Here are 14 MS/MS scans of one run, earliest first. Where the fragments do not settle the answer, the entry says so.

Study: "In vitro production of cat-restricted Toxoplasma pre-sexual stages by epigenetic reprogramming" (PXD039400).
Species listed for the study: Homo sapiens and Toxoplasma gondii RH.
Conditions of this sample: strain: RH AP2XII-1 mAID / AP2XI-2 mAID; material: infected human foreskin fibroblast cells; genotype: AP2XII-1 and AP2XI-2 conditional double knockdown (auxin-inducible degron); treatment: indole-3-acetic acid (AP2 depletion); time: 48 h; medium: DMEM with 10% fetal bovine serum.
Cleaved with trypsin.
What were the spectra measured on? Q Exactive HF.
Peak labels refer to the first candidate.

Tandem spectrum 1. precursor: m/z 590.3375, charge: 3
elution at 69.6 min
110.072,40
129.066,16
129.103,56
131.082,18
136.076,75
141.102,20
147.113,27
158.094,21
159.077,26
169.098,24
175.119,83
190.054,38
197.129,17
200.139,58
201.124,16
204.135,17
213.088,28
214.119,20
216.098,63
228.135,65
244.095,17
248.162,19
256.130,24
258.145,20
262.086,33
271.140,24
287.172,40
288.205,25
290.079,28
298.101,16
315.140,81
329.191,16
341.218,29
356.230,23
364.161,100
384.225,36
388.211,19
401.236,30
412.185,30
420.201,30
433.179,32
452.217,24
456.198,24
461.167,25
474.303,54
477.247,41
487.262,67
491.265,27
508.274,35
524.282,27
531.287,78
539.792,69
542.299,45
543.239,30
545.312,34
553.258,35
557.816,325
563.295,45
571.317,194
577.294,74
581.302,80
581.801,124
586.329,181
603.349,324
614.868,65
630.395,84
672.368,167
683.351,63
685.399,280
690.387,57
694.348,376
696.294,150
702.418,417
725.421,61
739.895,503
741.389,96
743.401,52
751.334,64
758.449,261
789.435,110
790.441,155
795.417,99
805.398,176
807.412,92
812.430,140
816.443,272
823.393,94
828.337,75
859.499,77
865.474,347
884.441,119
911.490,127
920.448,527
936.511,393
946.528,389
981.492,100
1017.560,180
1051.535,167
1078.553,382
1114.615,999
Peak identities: 147.113 (y1), 204.135 (y2), 630.395 (y6), 758.449 (y8), 859.499 (y9), 946.528 (y10), 1017.560 (y11), 1114.615 (y12), 557.816 (y12^2), 159.077 (b2), 216.098 (b3), 542.299 (b6), 129.103 (y1-18), 356.230 (y4-18), 412.185 (b5-17), 524.282 (b6-18), 1051.535 (b12-17), 131.082 (a2), 228.135 (int AGV), 256.130 (int PAS), 271.140 (int GVN), 341.218 (int NII), 384.225 (int GVNI)
Best match: SAGVNIIPASTGAAK(cam)AVGK (0.70) / anything else (0.30)

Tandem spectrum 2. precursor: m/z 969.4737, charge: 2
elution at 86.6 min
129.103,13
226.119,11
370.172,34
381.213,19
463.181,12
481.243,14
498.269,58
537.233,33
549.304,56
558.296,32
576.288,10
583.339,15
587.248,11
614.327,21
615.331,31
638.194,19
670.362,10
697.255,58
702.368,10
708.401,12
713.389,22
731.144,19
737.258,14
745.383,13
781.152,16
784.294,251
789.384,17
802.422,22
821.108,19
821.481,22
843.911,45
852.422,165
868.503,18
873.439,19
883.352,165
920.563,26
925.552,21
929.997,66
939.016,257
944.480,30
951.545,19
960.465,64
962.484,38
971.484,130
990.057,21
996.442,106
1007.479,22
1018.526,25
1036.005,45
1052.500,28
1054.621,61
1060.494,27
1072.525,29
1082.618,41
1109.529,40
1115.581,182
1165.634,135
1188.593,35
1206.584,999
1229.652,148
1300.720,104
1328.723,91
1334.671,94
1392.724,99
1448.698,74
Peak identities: 537.233 (y4), 697.255 (y5), 784.294 (y6), 883.352 (y7), 996.442 (y8), 1109.529 (y9), 1206.584 (y10), 1334.671 (y11), 1448.698 (y12), 852.422 (y15^2), 129.103 (y1-18), 463.181 (y3-17), 1188.593 (y10-18), 843.911 (y15-17^2), 587.248 (b6-17), 960.465 (precursor-18^2), 370.172 (int PSAN), 498.269 (int PSANK), 670.362 (int PLIVSC(cam))
Best match: FSPSANKPLIVSC(cam)GW(diox)DK (0.85) / anything else (0.15)
Calculated monoisotopic mass: 1936.9353 Da; Matched intensity: 52%; Backbone bonds with an ion: 10 of 16; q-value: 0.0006; Species: Toxoplasma gondii; Order not shown by the fragments: F1-S2, P3-A5, G14-K17

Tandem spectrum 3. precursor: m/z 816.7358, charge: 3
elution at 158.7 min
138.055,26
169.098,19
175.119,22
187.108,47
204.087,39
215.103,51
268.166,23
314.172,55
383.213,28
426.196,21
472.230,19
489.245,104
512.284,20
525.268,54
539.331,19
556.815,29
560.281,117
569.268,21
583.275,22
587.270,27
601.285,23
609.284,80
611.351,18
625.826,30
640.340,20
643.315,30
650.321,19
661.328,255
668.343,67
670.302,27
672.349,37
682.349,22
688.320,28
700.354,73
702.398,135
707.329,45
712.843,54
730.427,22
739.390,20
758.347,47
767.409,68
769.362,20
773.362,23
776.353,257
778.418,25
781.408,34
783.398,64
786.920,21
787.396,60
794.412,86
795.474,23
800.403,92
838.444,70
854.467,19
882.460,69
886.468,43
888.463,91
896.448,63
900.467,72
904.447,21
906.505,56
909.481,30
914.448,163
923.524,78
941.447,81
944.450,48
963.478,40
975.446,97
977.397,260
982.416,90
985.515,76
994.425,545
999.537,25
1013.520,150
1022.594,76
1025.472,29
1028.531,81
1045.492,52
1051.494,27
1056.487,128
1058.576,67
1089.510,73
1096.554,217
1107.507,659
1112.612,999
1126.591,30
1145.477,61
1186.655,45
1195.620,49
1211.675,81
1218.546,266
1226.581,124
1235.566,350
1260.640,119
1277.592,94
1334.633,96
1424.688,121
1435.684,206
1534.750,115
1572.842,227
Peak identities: 175.119 (y1), 489.245 (y4), 560.281 (y5), 661.328 (y6), 776.353 (y7), 994.425 (y8), 1107.507 (y9), 1235.566 (y10), 1334.633 (y11), 1435.684 (y12), 1534.750 (y13), 896.448 (y15^2), 215.103 (b2), 314.172 (b3), 914.448 (b8), 1013.520 (b9), 643.315 (y6-18), 758.347 (y7-18), 977.397 (y8-17), 1218.546 (y10-17), 609.284 (y10-18^2), 1096.554 (b10-18), 1195.620 (b11-18), 187.108 (a2)
Best match: DVVIDDKEVTVQIW(diox)DTAGQER (0.90)
Calculated monoisotopic mass: 2447.1816 Da; Matched intensity: 46%; Backbone bonds with an ion: 14 of 20; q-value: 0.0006; Order not shown by the fragments: D1-V2, I4-D6, K7-E8, G18-E20

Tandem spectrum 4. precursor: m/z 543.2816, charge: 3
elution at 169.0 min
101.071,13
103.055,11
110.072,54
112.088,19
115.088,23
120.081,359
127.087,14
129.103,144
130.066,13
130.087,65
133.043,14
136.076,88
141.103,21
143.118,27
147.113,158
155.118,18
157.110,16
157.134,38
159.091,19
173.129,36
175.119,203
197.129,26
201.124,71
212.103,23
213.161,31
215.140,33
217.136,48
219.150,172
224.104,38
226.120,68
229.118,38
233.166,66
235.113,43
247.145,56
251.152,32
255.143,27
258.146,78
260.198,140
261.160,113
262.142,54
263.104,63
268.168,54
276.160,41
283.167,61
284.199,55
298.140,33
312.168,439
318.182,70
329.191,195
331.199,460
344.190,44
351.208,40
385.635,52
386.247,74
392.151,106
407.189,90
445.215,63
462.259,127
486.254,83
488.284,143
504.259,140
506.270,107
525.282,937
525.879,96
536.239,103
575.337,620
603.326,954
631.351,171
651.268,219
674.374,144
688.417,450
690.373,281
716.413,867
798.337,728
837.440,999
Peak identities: 147.113 (y1), 276.160 (y2), 536.239 (y4), 651.268 (y5), 798.337 (y6), 504.259 (b4), 603.326 (b5), 716.413 (b6), 129.103 (y1-18), 130.087 (y1-17), 258.146 (y2-18), 130.066 (y2-17^2), 486.254 (b4-18), 688.417 (a6), 112.088 (Imm-R-17), 120.081 (Imm-F), 136.076 (Imm-Y)
Best match: RPYSVLLFDEMEK with an M+1 precursor (0.99)
Calculated monoisotopic mass: 1625.8123 Da; Matched intensity: 39%; Backbone bonds with an ion: 8 of 12; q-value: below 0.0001; Order not shown by the fragments: R1-S4, E10-M11

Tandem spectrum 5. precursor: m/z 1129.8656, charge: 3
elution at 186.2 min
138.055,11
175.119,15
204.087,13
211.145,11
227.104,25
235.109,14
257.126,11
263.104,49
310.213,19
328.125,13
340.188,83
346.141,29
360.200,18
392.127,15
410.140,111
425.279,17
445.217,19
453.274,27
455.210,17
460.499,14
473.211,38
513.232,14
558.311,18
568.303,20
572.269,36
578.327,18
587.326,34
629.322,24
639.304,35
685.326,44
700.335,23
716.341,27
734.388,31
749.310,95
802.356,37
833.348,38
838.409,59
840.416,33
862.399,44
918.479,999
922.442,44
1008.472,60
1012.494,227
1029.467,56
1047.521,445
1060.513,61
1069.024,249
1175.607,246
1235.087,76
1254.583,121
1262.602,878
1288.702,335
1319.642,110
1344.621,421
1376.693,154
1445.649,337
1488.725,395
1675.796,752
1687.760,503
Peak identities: 175.119 (y1), 360.200 (y3), 587.326 (y5), 734.388 (y6), 918.479 (y8), 1047.521 (y9), 1175.607 (y10), 1288.702 (y11), 1012.494 (y18^2), 1069.024 (y19^2), 1262.602 (y24^2), 1488.725 (y28^2), 263.104 (b2), 410.140 (b3), 749.310 (b6), 862.399 (b7), 1060.513 (y19-17^2), 346.141 (b3-64), 392.127 (b3-18), 1344.621 (b13-18), 1445.649 (b14-18), 235.109 (a2), 227.104 (int PE), 340.188 (int PEL), 453.274 (int PELI)
Best match: DFM(ox)PELIGGSADLTGSNC(cam)TDLKEPSFQVANR with an M+2 precursor (0.90)
Calculated monoisotopic mass: 3384.5602 Da; Matched intensity: 68%; Backbone bonds with an ion: 14 of 30; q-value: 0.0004; Order not shown by the fragments: D1-F2, P4-L6, G8-D12, T14-D20, P24-S25, Q27-V28, A29-N30

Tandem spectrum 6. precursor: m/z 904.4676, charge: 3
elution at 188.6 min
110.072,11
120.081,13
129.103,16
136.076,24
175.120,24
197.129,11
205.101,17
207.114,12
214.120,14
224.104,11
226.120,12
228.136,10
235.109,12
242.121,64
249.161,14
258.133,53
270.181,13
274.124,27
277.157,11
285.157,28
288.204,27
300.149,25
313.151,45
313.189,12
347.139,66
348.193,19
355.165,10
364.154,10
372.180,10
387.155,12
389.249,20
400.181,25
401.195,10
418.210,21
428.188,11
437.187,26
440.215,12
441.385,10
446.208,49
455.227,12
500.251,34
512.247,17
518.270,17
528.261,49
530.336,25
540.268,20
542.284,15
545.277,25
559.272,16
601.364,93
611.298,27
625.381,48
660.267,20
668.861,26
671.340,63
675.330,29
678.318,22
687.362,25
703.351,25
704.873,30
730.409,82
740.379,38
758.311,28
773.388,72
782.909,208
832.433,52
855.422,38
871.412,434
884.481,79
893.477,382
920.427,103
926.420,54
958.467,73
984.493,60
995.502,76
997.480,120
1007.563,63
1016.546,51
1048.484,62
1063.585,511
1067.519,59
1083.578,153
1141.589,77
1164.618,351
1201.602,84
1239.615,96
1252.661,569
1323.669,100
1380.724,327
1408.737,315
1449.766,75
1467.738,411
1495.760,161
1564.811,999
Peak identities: 389.249 (y3), 625.381 (y5), 313.189 (y5^2), 884.481 (y7), 1083.578 (y9), 542.284 (y9^2), 1408.737 (y12), 704.873 (y12^2), 1495.760 (y13), 347.139 (b3), 446.208 (b4), 545.277 (b5), 129.103 (y1-18), 995.502 (y8-17), 205.101 (a2), 418.210 (a4), 110.072 (Imm-H)
Best match: TMNVVVAIEEQSPDIAQC(cam)VHVNKK with an M+2 precursor (0.90)
Calculated monoisotopic mass: 2708.3626 Da; Matched intensity: 14%; Backbone bonds with an ion: 9 of 23; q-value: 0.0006; Species: Toxoplasma gondii; Order not shown by the fragments: T1-N3, V6-Q11, P13-I15, A16-Q17, C18-V19, H20-V21, N22-K24

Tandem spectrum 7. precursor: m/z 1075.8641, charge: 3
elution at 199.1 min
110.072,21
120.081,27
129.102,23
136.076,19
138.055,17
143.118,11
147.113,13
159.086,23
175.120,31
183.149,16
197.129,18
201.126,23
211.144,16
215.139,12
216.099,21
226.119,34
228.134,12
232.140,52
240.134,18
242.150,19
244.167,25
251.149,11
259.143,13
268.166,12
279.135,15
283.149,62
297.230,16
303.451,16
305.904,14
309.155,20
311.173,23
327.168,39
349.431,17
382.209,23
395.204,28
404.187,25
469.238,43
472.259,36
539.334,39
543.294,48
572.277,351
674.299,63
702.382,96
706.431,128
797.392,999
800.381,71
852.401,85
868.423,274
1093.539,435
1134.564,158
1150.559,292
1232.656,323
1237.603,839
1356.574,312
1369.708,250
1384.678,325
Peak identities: 175.120 (y1), 232.140 (y2), 404.187 (y4), 572.277 (y6), 797.392 (y8), 868.423 (y9), 1093.539 (y11), 1150.559 (y12), 1237.603 (y13), 1384.678 (y14), 242.150 (b3), 197.129 (int VP), 226.119 (int PQ), 240.134 (int PAA), 268.166 (int AVP), 327.168 (int PAAS), 120.081 (Imm-F)
Best match: AAVPAASPFGPPPSGDSVSFFSGPQAPQPAGDGR with an M+2 precursor (0.90)
Calculated monoisotopic mass: 3222.5370 Da; Matched intensity: 64%; Backbone bonds with an ion: 11 of 33; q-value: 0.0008; Species: Toxoplasma gondii; Order not shown by the fragments: A1-V3, P4-F20, P24-Q25, P27-Q28, P29-A30, G31-D32

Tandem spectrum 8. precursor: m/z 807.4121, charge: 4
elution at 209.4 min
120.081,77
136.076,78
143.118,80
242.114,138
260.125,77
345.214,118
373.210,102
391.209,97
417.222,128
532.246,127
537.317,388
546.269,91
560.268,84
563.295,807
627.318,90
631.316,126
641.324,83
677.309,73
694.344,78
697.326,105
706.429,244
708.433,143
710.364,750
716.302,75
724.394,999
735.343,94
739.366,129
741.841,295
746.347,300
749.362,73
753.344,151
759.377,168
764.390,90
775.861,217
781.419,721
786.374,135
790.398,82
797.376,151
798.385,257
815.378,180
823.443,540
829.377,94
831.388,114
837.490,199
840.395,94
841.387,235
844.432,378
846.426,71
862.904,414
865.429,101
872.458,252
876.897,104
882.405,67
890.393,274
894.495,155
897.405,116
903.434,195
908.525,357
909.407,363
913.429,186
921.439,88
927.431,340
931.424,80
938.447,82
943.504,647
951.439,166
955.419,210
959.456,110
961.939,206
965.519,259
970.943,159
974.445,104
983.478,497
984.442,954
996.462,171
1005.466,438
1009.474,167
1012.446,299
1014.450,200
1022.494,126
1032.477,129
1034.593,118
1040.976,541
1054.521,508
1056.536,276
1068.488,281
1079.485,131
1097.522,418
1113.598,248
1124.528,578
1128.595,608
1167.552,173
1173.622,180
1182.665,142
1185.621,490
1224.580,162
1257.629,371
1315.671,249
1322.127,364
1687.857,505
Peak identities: 781.419 (y6), 391.209 (y6^2), 894.495 (y7), 965.519 (y8), 1128.595 (y9), 1185.621 (y10), 739.366 (y12^2), 1687.857 (y14), 563.295 (y14^3), 1056.536 (y18^2), 260.125 (b3), 373.210 (b4), 844.432 (b9), 959.456 (b10), 764.390 (y6-17), 242.114 (b3-18), 345.214 (a4), 560.268 (int PIYEG), 136.076 (Imm-Y)
Best match: TTGIVLDSGDGVSHTVPIYEGYALPH(cam)AIMR (0.35) / anything else (0.65)

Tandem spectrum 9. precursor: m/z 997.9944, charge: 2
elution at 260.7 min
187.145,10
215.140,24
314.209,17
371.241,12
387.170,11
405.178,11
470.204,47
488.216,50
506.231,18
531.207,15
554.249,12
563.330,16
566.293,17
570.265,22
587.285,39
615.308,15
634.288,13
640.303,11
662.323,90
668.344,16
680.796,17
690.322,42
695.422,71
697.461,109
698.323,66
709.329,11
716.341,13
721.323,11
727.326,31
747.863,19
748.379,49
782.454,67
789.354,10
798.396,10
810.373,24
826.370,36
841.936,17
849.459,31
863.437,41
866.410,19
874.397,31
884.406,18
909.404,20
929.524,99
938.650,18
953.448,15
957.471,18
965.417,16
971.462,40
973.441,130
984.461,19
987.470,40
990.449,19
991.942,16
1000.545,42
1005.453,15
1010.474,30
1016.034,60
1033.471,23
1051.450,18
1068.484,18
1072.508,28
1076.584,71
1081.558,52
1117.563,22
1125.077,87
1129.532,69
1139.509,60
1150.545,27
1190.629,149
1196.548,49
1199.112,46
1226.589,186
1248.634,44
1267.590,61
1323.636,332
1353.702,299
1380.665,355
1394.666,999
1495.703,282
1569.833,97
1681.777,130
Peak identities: 566.293 (y5), 826.370 (y7), 973.441 (y8), 1072.508 (y9), 1129.532 (y10), 1226.589 (y11), 1323.636 (y12), 662.323 (y12^2), 1380.665 (y13), 1495.703 (y14), 1681.777 (y15), 215.140 (b2), 314.209 (b3), 615.308 (b5), 187.145 (a2)
Best match: TLVWN(deam)GPPGVFEMSNFAK (0.99)
Calculated monoisotopic mass: 1993.9608 Da; Matched intensity: 32%; Backbone bonds with an ion: 11 of 17; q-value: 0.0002; Species: Toxoplasma gondii; Order not shown by the fragments: T1-L2, E12-M13, S14-K18

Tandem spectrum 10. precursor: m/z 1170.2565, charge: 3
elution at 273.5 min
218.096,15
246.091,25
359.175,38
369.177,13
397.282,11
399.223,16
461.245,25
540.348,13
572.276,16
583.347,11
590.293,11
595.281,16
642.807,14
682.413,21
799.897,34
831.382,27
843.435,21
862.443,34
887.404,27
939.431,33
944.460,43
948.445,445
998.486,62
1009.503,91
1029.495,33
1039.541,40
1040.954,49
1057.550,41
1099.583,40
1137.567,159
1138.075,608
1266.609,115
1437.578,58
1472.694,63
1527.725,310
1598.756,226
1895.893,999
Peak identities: 461.245 (y4), 590.293 (y5), 862.443 (y7), 1009.503 (y8), 1137.567 (y10), 1266.609 (y11), 1527.725 (y14), 1598.756 (y15), 1895.893 (y18), 948.445 (y18^2), 246.091 (b2), 359.175 (b3), 572.276 (y5-18), 939.431 (y18-18^2), 887.404 (b9-17), 218.096 (a2), 369.177 (int PAEA), 397.282 (int VALL), 399.223 (int DVAL)
Best match: NMITGTSQADVALLVVPAEAGGFEGAFSK(cam)EGQTR (0.40) / anything else (0.60)

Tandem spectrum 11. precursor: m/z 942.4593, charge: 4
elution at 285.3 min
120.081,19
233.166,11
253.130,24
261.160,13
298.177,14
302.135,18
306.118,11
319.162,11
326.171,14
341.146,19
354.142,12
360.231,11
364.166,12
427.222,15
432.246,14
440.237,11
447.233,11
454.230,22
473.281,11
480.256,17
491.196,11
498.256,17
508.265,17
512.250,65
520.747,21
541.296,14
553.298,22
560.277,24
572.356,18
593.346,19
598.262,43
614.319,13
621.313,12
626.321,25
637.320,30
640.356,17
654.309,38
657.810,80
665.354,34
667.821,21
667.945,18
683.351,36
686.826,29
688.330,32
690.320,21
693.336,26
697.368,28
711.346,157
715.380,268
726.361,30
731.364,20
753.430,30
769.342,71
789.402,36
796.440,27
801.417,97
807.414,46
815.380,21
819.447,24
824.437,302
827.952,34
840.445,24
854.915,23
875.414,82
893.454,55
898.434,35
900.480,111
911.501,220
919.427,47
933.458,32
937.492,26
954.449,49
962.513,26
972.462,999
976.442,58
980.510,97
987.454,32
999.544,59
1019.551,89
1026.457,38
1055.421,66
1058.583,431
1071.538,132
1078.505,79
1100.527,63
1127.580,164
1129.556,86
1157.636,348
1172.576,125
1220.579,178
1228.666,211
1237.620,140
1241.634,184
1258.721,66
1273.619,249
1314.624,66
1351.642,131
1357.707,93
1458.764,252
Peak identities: 319.162 (y3), 432.246 (y4), 715.380 (y6), 875.414 (y7), 972.462 (y8), 1071.538 (y9), 1172.576 (y10), 1273.619 (y11), 637.320 (y11^2), 693.336 (b13^2), 302.135 (y3-17), 697.368 (y6-18), 954.449 (y8-18), 454.230 (b8-18^2), 298.177 (int TVP), 512.250 (int PWLD), 654.309 (int PC(cam)PWL), 120.081 (Imm-F)
Best match: HTEPFLLSM(ox)ANAGPNTNGSQFFITTVPC(cam)PWLDGK with an M+3 precursor (0.65) / HTEPFLLSM(ox)ANAGPNTN(deam)GSQFFITTVPC(cam)PWLDGK with an M+2 precursor (0.15) / anything else (0.20)
Deamidation and a 13C precursor both add about 1 Da.

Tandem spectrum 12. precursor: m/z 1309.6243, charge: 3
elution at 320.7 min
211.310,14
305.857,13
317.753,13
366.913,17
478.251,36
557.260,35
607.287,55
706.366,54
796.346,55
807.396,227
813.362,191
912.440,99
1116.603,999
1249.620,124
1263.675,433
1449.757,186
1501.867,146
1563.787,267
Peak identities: 478.251 (y4), 607.287 (y5), 706.366 (y6), 807.396 (y7), 1116.603 (y10), 1263.675 (y11), 1449.757 (y13), 1563.787 (y14), 557.260 (b6), 813.362 (b9), 912.440 (b10), 796.346 (b9-17)
Best match: AEAADVANAVLDGTDC(cam)VMLSGETANGEFPVITVETMAR with an M+2 precursor (0.90)
Calculated monoisotopic mass: 3923.8227 Da; Matched intensity: 89%; Backbone bonds with an ion: 11 of 37; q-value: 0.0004; Species: Toxoplasma gondii; Order not shown by the fragments: A1-V6, A7-A9, L11-A24, G26-E27, P29-I31, T35-R38

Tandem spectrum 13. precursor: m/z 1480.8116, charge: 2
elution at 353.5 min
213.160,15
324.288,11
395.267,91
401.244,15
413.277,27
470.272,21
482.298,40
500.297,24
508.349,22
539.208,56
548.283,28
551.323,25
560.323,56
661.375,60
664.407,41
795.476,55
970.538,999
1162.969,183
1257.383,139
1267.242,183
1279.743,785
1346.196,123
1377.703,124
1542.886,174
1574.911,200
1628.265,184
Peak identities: 560.323 (y4), 970.538 (y8), 1279.743 (y11), 213.160 (b2), 413.277 (b4), 395.267 (b4-18), 508.349 (b5-18), 539.208 (int PNPDD), 548.283 (int PEIAH)
Best match: VLLSISSLLTDPNPDDPLVPEIAHLYK with an M+1 precursor (0.60) / anything else (0.40)

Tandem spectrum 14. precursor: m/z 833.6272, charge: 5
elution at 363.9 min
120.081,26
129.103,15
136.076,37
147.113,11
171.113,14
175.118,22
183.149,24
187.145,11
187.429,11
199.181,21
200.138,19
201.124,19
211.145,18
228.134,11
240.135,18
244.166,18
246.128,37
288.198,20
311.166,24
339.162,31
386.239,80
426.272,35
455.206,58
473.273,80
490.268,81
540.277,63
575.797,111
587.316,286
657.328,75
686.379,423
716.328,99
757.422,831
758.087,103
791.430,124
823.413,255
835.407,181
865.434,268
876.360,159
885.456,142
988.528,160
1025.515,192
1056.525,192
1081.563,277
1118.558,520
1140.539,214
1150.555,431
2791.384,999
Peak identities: 147.113 (y1), 386.239 (y4), 473.273 (y5), 587.316 (y6), 686.379 (y7), 757.422 (y8), 1118.558 (y23^2), 865.434 (b8), 1150.555 (b11), 129.103 (y1-18), 200.138 (y2-18), 201.124 (y2-17), 228.134 (y5-18^2), 490.268 (b5-18), 171.113 (int LG), 183.149 (int PI-28), 211.145 (int PI), 240.135 (int PAA), 136.076 (Imm-Y)
Best match: EPAPIEDIVDAYC(cam)LLNLGDSITTDHISPAGNIAVNSPAAK with an M+2 precursor (0.55) / anything else (0.45)